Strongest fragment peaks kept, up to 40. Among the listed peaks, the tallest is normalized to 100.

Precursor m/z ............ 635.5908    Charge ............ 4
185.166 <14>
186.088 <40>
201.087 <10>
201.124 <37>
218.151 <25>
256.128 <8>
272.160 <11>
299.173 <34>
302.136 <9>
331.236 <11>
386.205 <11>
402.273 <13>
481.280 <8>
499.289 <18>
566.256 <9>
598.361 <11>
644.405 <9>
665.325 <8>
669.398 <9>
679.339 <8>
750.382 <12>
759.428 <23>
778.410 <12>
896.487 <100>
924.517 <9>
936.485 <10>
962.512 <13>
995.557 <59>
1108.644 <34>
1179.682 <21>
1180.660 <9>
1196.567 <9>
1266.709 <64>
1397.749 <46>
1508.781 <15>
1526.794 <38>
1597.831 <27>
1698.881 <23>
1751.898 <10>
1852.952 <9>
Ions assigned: internal-GQ = 186.088 | internal-AE = 201.087 | b2 = 201.124 | y2 = 218.151 | internal-VAT = 272.160 | internal-LGQ = 299.173 | internal-TAE = 302.136 | y3 = 331.236 | b4 = 386.205 | y4 = 402.273 | b5-H2O = 481.280 | b5 = 499.289 | b6 = 598.361 | y6 = 644.405 | b7 = 669.398 | y7 = 759.428 | y8 = 896.487 | b10-H2O = 924.517 | y9 = 995.557 | y10 = 1108.644 | y11 = 1179.682 | y12 = 1266.709 | y13 = 1397.749 | y14-H2O = 1508.781 | y14 = 1526.794 | y15 = 1597.831 | y16 = 1698.881 | y17-H2O = 1751.898 | y18-H2O = 1852.952
Peptide: SLGQLVATATAEMSALVHDEIALAK - 99%
Molecular formula: C110H187N29O37S; Calculated mass: 2538.3363 Da; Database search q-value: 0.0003; Residues the ladder does not order: S1-L2, G3-Q4, T8-A9, E20-I21, A24-K25

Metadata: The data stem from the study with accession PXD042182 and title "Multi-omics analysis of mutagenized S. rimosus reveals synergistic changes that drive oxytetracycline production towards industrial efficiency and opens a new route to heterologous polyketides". Biological source: Streptomyces rimosus subsp. rimosus. Multi-omics comparison of wild-type Streptomyces rimosus with a classical-mutagenesis oxytetracycline hyperproducer, and a derivative in which the oxytetracycline cluster was deleted, grown in mannitol minimal medium. Label-free proteomes were taken during the oxytetracycline production phase (24 h) in biological triplicates. The runs here are MaxQuant peak-list partitions that each contain spectra from all samples. Sample conditions: material: cells. For digestion, trypsin was used. Analysis was carried out on Q Exactive HF. Fragment m/z values are singly charged equivalents where a charge could be assigned, and as recorded otherwise.